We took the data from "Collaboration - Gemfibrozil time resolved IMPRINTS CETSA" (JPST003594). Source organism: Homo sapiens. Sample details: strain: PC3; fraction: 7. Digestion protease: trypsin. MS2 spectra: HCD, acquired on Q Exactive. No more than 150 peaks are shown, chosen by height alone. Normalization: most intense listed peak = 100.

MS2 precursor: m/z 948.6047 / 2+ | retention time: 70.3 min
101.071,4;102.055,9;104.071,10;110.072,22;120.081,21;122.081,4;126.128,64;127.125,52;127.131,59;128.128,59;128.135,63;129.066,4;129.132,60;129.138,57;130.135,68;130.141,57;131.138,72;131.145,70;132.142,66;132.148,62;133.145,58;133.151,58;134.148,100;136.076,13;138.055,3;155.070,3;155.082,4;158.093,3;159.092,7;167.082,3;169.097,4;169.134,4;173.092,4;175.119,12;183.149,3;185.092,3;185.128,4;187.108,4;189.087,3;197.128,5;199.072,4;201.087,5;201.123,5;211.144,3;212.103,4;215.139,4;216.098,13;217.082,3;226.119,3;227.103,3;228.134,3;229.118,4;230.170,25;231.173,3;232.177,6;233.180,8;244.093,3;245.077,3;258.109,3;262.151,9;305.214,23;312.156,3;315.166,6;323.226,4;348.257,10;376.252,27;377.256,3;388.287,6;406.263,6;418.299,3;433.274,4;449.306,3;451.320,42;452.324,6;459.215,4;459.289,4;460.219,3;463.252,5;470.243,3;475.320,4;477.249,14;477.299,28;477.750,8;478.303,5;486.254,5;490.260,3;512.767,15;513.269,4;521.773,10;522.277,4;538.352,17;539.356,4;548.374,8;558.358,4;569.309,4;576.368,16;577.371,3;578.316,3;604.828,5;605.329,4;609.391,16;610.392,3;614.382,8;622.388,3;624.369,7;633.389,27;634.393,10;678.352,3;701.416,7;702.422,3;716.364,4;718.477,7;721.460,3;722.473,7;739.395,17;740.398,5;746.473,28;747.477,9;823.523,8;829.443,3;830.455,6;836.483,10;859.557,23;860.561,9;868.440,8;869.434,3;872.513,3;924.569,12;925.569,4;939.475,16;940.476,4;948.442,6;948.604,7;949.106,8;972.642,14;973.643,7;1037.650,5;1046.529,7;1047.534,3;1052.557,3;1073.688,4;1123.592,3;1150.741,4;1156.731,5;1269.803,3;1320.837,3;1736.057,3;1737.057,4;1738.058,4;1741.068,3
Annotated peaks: 134.15 tag reporter, 131.14 tag reporter, 131.15 tag reporter, 130.14 tag reporter, 132.14 tag reporter, 126.13 tag reporter, 128.14 tag reporter, 132.15 tag reporter, 129.13 tag reporter, 128.13 tag reporter, 127.13 tag reporter, 133.15 tag reporter, 133.15 tag reporter, 130.14 tag reporter, 129.14 tag reporter, 127.13 tag reporter, 451.32 y1, 477.30 b2, 746.47 b5, 376.25 b1, 633.39 b4, 305.21 intact tag, 859.56 b6, 538.35 y2, 609.39 y3, 576.37 b3, 972.64 b7, 924.57 y6, 634.39 b4 isotope, 348.26 a1, 860.56 b6 isotope, 747.48 b5 isotope, 823.52 y5, 949.11 precursor^2 isotope, 548.37 a3, 948.60 precursor^2, 718.48 a5, 973.64 b7 isotope, 722.47 y4, 452.32 y1 isotope, 1156.73 b9-18, 1037.65 y7, 478.30 b2 isotope, 1150.74 y8, 558.36 b3-18, 925.57 y6 isotope, 459.29 b2-18, 1073.69 b8, 539.36 y2 isotope, 377.26 b1 isotope, 577.37 b3 isotope, 1320.84 y10, 610.39 y3 isotope, 449.31 a2, 1269.80 b10-18
Proposed peptide: (+304.21)-ATVGILITTIASK(+304.21) (confidence 99%)
Elemental formula: C74[13C]14H156N16[15N]4O24
Mass error: -0.2 ppm
Share of listed intensity explained: 72%
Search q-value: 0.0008
From protein: Transportin-1 (TNPO1, Q92973)
Position in protein: 116-128
Observed mass: 1895.195 Da
Stretches of unproven order: none